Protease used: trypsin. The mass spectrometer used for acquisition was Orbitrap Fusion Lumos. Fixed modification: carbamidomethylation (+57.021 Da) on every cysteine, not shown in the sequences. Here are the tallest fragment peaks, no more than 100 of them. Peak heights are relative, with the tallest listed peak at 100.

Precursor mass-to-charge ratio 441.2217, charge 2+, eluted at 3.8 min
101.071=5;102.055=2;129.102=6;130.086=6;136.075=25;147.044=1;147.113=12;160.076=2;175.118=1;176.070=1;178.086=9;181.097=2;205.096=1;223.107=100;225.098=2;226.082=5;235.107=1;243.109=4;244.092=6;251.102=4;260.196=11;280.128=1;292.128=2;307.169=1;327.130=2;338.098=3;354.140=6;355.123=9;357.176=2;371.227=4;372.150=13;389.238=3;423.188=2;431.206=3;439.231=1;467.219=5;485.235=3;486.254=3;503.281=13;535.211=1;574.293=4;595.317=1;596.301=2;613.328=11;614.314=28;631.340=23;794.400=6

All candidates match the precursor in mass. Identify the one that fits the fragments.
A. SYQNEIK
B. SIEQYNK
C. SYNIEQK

A
Matching b and y ions: 7 for A, 2 for B and 4 for C.

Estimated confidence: confident
Fragment annotation:
- a2, 223.11
- y5-NH3, 614.31
- Imm-Y, 136.08
- y5, 631.34
- QNE internal, 372.15
- y4, 503.28
- y1, 147.11
- y5-H2O, 613.33
- y2, 260.20
- NE internal, 244.09
- QNE-H2O internal, 354.14
- y1-H2O, 129.10
- y1-NH3, 130.09
- y6, 794.40
- NE-H2O internal, 226.08
- Imm-Q, 101.07
- y3-H2O, 371.23
- b2, 251.10
- QN internal, 243.11
- y3, 389.24
- QNEI internal, 485.24
- y4-NH3, 486.25
- YQ internal, 292.13
- NEI internal, 357.18
- Imm-E, 102.06
- y5-H2O 2+, 307.17
- YQNE internal, 535.21